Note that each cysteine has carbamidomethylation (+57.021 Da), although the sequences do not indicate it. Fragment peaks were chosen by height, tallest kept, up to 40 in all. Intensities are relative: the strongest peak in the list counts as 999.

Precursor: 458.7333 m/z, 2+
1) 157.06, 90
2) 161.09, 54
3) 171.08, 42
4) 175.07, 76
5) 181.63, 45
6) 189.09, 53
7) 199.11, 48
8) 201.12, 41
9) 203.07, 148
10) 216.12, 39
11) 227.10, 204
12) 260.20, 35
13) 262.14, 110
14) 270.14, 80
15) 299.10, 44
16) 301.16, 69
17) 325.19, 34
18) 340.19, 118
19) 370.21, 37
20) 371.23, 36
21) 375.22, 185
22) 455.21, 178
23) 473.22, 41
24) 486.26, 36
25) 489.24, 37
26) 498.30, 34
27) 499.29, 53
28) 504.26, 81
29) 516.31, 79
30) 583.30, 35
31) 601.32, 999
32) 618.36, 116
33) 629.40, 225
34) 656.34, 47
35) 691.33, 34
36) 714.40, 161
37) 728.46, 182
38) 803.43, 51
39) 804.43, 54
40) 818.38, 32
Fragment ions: y_2 +DK = 262.14, y_3 +I = 375.22, y_4 +E = 504.26, y_5 +P = 601.32, y_5(2+) = 301.16, y_6 +I = 714.40, b_2 +SD = 203.07, y_4-H2O = 486.26, y_5-H2O = 583.30, a_2 = 175.07, internal-PE-CO = 199.11, internal-PE = 227.10, internal-IPE = 340.19, internal-DIPE = 455.21
Potential peptides:
1) SDIPEIDK (secure, 99%)
Chemical formula: C39H65N9O16
Calculated monoisotopic mass: 915.4549 Da
Precursor error: -3.1 ppm
Backbone bonds with an ion: 5 of 7
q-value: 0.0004
Source protein: Autophagy-related protein 8 (ATG8, P38182)
Location: 39-46
Precursor neutral mass: 915.452 Da

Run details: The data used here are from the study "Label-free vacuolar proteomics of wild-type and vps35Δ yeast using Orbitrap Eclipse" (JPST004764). Organism(s): Saccharomyces cerevisiae. Sample details: strain: BY4741; material: isolated vacuoles; genotype: vps35 deletion; time: stationary phase. Proteolysis: trypsin. Mass spectrometer Orbitrap Eclipse, fragmentation HCD.